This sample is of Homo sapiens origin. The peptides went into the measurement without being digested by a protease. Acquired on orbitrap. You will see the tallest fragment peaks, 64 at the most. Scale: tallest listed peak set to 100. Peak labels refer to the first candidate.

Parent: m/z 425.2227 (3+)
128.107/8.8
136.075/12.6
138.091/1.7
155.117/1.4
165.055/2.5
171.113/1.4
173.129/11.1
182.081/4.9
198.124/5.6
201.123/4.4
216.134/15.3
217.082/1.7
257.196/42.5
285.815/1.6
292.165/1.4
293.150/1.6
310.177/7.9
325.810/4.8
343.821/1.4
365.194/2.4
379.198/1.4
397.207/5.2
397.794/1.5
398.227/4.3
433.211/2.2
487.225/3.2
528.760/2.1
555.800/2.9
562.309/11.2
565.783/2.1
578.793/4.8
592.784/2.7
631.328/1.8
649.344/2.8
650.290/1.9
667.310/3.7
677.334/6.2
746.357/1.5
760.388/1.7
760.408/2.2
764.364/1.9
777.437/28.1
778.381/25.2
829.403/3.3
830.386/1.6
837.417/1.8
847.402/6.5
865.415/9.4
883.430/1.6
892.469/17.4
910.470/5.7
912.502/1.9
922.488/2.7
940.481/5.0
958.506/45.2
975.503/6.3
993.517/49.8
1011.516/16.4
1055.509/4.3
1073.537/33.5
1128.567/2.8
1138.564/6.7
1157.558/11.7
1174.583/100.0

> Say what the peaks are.
182.08 y1 +Y | 310.18 y2 +K | 397.21 y3 +S | 958.51 y7 | 1073.54 y8 +D | 1174.58 y9 +T | 201.12 b2 +VT | 292.17 y2-H2O | 293.15 y2-NH3 | 379.20 y3-H2O | 528.76 y8-NH3^2 | 1157.56 y9-NH3 | 578.79 y9-H2O^2 | 173.13 a2 | 198.12 internal-KS-H2O | 216.13 internal-KS | 217.08 internal-TD | 487.23 internal-TDNR | 562.31 internal-NRYK | 136.08 Imm-Y

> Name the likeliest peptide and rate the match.
VTDNRYKSKY
Assignment confidence: secure, 99%
Competing matches: none found

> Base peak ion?
m/z 1174.583 is labelled y9, which refers to the last 9 residues (TDNRYKSKY), charge 1+.

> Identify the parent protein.
Death-inducer obliterator 1 (DIDO1, Q9BTC0), residues 716 to 725.